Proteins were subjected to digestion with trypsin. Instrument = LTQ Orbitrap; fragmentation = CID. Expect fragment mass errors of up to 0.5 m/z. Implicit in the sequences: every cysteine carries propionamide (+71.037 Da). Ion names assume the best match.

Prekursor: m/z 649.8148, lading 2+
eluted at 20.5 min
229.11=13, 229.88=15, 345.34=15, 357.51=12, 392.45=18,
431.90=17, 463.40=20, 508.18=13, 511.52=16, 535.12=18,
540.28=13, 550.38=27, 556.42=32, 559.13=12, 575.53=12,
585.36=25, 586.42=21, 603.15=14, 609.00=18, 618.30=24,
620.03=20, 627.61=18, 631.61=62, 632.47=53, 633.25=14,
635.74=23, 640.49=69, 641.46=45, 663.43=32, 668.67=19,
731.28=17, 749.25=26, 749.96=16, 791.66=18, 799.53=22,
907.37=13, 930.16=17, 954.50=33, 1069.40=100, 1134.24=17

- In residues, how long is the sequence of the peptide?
  It contains 12 residues.

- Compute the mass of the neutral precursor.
  1297.615 Da, the result of (m/z minus 1.00728) times 2.

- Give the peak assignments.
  {"392.45": "y(4)", "463.40": "y(5) +A", "550.38": "y(6) +S", "663.43": "y(7) +I", "791.66": "y(8) +Q", "954.50": "y(9) +Y", "1069.40": "y(10) +D", "345.34": "b(3) +TQD", "508.18": "b(4) +Y", "749.25": "b(6) +QI", "907.37": "b(8) +SA", "618.30": "b(5)-H2O", "731.28": "b(6)-H2O", "640.49": "p-H2O 2+"}

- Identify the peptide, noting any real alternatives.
  1. TQDYQISASSAK: firm, 99%